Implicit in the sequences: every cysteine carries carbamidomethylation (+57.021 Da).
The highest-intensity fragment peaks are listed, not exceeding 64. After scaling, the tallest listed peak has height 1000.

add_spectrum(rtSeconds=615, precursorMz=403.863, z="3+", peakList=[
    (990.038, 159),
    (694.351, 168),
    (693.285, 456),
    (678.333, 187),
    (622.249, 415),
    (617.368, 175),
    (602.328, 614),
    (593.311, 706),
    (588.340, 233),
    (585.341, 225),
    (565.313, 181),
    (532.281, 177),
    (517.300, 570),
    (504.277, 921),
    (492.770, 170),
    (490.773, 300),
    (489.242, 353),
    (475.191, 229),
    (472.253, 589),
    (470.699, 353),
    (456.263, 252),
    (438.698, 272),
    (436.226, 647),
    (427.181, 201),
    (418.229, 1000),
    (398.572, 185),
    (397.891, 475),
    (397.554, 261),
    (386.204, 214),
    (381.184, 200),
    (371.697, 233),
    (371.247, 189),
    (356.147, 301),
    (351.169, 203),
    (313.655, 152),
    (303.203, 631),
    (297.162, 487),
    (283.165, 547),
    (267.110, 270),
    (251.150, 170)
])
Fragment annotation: 303.203 is y(3), 418.229 is y(4), 517.300 is y(5), 588.340 is y(6), 267.110 is b(2), 622.249 is b(5), 693.285 is b(6), 475.191 is b(4)-H2O, 356.147 is int(PEE), 427.181 is int(PEEA)
Hits:
* EHPEEAVDGVK 0.99
PTMs: none
Share of listed intensity explained: 31%
Observed mass: 1208.567 Da
Order taken from the database: E1-H2, P3-E5, G9-K11

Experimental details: Biological source: Myxococcus xanthus DK 1622. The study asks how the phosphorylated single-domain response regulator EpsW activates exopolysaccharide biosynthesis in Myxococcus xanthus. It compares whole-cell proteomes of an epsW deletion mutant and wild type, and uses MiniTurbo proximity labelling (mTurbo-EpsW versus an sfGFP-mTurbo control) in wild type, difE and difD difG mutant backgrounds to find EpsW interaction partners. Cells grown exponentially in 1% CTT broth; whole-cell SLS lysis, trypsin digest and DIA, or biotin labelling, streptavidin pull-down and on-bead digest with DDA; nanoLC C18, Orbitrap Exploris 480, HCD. Experimental condition: strain: DK1622 background; material: cells. Proteolysis was carried out with trypsin. The instrument was Orbitrap Exploris 480, and the fragmentation method was HCD.